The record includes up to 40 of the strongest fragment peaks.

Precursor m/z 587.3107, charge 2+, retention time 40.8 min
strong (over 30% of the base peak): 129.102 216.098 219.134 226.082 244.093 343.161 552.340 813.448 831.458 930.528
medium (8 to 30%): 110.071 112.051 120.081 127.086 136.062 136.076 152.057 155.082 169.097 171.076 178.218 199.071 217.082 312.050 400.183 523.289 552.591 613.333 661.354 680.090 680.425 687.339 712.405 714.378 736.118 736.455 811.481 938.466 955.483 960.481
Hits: {"NEVGLKQADTV": "confident"}
Modifications: none | Theoretical neutral mass: 1172.6037 Da | Mass error: +2.7 ppm | Explained intensity: 52% | Bond coverage: 5 of 10 | Taxon: Homo sapiens | Precursor neutral mass: 1172.607 Da
Ion assignments: {"199.071": "int. DT-18", "216.098": "a2", "217.082": "int. DT", "219.134": "y2", "226.082": "b2-18", "244.093": "b2", "343.161": "b3", "400.183": "b4", "661.354": "y6", "813.448": "y8-18", "831.458": "y8", "930.528": "y9", "938.466": "b9-17", "955.483": "b9"}

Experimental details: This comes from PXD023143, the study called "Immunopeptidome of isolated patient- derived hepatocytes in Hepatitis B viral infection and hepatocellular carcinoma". The origin of the sample is Homo sapiens. Sample conditions: extract: HLA-I bound peptides (immunoprecipitation). Protease treatment was omitted before the peptides were measured. Instrument: Orbitrap Fusion Lumos; fragmentation: HCD.